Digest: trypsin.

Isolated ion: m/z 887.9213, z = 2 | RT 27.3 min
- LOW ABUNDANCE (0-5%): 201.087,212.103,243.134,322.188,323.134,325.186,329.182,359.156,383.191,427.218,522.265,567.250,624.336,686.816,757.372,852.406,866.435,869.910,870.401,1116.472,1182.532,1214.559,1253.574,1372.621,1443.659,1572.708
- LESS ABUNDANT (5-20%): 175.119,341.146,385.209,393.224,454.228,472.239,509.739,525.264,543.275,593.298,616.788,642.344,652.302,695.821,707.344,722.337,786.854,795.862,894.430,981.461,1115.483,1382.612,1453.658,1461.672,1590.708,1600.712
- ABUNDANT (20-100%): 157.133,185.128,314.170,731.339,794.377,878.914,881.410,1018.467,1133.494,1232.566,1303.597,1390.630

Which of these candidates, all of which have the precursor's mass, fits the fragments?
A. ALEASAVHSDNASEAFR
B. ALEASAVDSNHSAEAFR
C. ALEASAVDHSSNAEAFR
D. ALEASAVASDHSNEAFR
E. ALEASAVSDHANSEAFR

Best fit: C

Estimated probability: 99%
Assigned peaks: 1133.494 (y(10)+), 1018.467 (y(9)+), 881.410 (y(8)+), 1232.566 (y(11)+), 1390.630 (y(13)+), 1303.597 (y(12)+), 878.914 (p-H2O++), 185.128 (b(2)+), 314.170 (b(3)+), 157.133 (a(2)+), 794.377 (y(7)+), 731.339 (y(14)++), 1461.672 (y(14)+), 795.862 (y(15)++), 454.228 (b(5)-H2O+), 695.821 (y(13)++), 393.224 (y(3)+), 525.264 (b(6)-H2O+), 385.209 (b(4)+), 1590.708 (y(15)+), 652.302 (y(12)++), 543.275 (b(6)+), 894.430 (b(9)+), 175.119 (y(1)+), 1382.612 (b(14)+), 786.854 (y(15)-H2O++), 616.788 (y(11)++), 707.344 (y(6)+), 509.739 (y(9)++), 472.239 (b(5)+), 1115.483 (y(10)-H2O+), 1453.658 (b(15)+), 981.461 (b(10)+), 593.298 (y(5)+), 722.337 (y(14)-H2O++), 1600.712 (b(16)+), 642.344 (b(7)+), 866.435 (a(9)+), 852.406 (y(16)++), 522.265 (y(4)+), 322.188 (y(2)+), 757.372 (b(8)+), 567.250 (y(10)++), 1214.559 (y(11)-H2O+), 243.134 (LE internal), 359.156 (EASA internal), 1116.472 (y(10)-NH3+), 201.087 (EA internal), 1372.621 (y(13)-H2O+), 686.816 (y(13)-H2O++), 329.182 (ASAV internal), 1572.708 (y(15)-H2O+), 624.336 (b(7)-H2O+), 1182.532 (b(12)+), 1443.659 (y(14)-H2O+), 1253.574 (b(13)+)